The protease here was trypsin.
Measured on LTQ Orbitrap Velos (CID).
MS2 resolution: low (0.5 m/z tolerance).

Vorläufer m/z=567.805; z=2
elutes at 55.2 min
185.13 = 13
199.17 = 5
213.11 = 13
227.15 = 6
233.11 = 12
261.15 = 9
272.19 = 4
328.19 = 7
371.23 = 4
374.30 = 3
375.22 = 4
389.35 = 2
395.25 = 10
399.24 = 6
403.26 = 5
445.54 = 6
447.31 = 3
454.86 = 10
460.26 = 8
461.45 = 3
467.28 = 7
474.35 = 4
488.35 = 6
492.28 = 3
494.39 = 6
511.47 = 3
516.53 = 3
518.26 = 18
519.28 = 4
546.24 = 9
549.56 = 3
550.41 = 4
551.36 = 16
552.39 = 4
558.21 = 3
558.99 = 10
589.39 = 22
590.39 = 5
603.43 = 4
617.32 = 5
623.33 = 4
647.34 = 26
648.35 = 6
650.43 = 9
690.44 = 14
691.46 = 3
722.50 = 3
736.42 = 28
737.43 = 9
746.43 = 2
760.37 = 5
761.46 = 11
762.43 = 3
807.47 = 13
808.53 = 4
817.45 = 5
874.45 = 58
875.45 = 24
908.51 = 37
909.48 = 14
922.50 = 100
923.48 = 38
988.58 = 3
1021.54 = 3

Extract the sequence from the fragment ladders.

In neutral form, the 2+ precursor at m/z 567.805 has a mass of 1133.595 Da.

y ladder from the C-terminus, baseline water + proton = 19.018:
y(n) 389.35: +370.33 = a gap, not read here
y(n) 518.26: +128.91 = E
y(n) 589.39: +71.13 = A
y(n) 736.42: +147.03 = F
y(n) 807.47: +71.05 = A
y(n) 922.50: +115.03 = D
y(n) 1021.54: +99.04 = V
Spacing between the final y ion and MH+: 113.06 = L/I

Beginning at a proton (1.007), read the b ions from the N-terminus:
b2 213.11: +212.10 = a gap that fits D + P, or L/I + V (order open)
b3 328.19: +115.08 = D
b4 399.24: +71.05 = A
b5 546.24: +147.00 = F
b6 617.32: +71.08 = A
b7 746.43: +129.11 = E
b8 875.45: +129.02 = E
b9 988.58: +113.13 = L/I
Subtracting water and the last b ion from MH+: 128.01 = K/Q

LVDAFAEELK is the matched peptide, and its calculated mass is 1133.597 Da. Telling L from I or K from Q takes more than these masses.

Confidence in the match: 0.99
Assigned peaks: [(185.13, "a2"), (213.11, "b2"), (328.19, "b3"), (389.35, "y3"), (395.25, "y7-H2O 2+"), (399.24, "b4"), (518.26, "y4"), (519.28, "y4 M+1"), (546.24, "b5"), (558.99, "precursor-H2O 2+"), (589.39, "y5"), (590.39, "y5 M+1"), (617.32, "b6"), (736.42, "y6"), (737.43, "y6 M+1"), (746.43, "b7"), (807.47, "y7"), (808.53, "y7 M+1"), (875.45, "b8"), (922.50, "y8"), (923.48, "y8 M+1"), (988.58, "b9"), (1021.54, "y9")]